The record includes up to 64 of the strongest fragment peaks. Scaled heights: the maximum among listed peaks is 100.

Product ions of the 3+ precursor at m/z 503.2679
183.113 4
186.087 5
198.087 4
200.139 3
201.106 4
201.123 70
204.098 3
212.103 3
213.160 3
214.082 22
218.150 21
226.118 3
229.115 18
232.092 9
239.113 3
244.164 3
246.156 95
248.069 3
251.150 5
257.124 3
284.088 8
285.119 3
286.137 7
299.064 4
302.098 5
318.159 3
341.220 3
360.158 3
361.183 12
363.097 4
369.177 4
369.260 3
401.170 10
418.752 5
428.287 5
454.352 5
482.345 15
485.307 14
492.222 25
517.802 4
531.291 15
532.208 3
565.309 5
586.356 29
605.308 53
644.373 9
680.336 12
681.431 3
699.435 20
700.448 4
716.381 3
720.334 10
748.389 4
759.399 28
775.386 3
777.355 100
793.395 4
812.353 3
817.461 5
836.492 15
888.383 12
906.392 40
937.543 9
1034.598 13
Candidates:
- SGSAGNPTHLTGPLAK (confidence 99%)
Modified residues: none
Calculated mass: 1506.7791 Da
Bond coverage: 9 of 15
Peak annotations:
| m/z | ion |
|---|---|
| 200.139 | y2-H2O |
| 201.123 | y2-NH3 |
| 204.098 | a3 |
| 214.082 | b3-H2O |
| 218.150 | y2 |
| 232.092 | b3 |
| 285.119 | b4-H2O |
| 341.220 | y7-H2O^2+ |
| 418.752 | y8^2+ |
| 428.287 | y4 |
| 485.307 | y5 |
| 517.802 | y10^2+ |
| 586.356 | y6 |
| 681.431 | y7-H2O |
| 699.435 | y7 |
| 836.492 | y8 |
| 937.543 | y9 |
| 1034.598 | y10 |
Likely interfering peptide: VEGDIMDAR [z=2] - y2 246.156, b3 286.137, y3 361.183, y4 492.222, y5 605.308, y6 720.334, y7 777.355, y8 906.392

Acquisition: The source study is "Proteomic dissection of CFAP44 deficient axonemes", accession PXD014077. This one is from Leishmania mexicana MHOM/GT/2001/U1103. The sample: strain: MHOM/GT/2001/U1103 Cas9 T7; material: flagellar skeletons (axonemes) of promastigotes; genotype: parental (Cas9 T7); extract: detergent- and salt-insoluble flagellar skeleton fraction. Proteolytic enzyme: trypsin. Note that the data were acquired on Q Exactive with HCD fragmentation.